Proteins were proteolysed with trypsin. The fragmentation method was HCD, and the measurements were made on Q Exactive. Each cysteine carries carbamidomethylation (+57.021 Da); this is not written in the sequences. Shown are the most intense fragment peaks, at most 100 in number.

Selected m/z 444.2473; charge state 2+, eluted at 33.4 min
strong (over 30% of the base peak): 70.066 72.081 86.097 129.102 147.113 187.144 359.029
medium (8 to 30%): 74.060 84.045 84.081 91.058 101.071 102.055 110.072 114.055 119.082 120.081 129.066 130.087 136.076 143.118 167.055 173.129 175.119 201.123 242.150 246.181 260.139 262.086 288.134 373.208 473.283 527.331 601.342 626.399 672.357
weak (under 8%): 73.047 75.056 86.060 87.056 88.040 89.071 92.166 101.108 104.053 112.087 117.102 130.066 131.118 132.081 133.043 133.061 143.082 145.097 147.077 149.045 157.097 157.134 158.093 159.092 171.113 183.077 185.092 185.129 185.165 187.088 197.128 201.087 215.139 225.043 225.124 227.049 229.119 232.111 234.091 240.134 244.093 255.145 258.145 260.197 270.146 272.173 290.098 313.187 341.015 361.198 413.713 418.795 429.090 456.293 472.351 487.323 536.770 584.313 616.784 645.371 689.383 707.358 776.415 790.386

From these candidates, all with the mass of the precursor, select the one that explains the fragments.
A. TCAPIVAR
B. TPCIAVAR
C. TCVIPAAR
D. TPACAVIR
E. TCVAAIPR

Answer E: TCVAAIPR.

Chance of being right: 99%
Identified fragments:
P immonium 70.066
V immonium 72.081
a1 74.060
L/I immonium 86.097
R-NH3 immonium 112.087
C(cam) immonium 133.043
y1-NH3 158.093
y1 175.119
a2 234.091
int(VAA) 242.150
y2-NH3 255.145
b2 262.086
y2 272.173
y4 456.293
y5 527.331
y6 626.399